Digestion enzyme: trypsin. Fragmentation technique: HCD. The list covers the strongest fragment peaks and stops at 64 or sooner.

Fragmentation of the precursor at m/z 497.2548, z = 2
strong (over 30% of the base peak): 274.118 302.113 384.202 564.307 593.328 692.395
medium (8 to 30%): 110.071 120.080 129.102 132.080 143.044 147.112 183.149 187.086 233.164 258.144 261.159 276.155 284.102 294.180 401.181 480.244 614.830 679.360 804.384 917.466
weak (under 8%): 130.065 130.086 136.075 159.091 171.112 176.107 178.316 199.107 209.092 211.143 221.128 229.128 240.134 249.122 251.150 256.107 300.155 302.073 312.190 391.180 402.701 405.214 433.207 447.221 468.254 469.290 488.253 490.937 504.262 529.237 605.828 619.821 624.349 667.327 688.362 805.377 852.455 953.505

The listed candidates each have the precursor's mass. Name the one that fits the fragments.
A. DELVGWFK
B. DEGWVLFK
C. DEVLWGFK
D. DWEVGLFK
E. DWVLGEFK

E, DWVLGEFK. Ion matches (b and y): 2 for A, 2 for B, 2 for C, 4 for D and 7 for E.

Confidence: 99%
Fragment assignments: y1 = 147.112; y2 = 294.180; y4 = 480.244; y5 = 593.328; y6 = 692.395; b2 = 302.113; b3 = 401.181; y1-H2O = 129.102; y1-NH3 = 130.086; y3-H2O = 405.214; b2-H2O = 284.102; a2 = 274.118; precursor-H2O²⁺ = 488.253; internal LG = 171.112; internal LGE = 300.155; internal LGEF = 447.221; imm(F) = 120.080; imm(W) = 159.091
Another precursor seems to contribute: IFTPILHYIDEK (3+, m/z 496.94): b2 = 261.159; y2 = 276.155; y3 = 391.180; y4 = 504.262; y5 = 667.327; y6 = 804.384; y7 = 917.466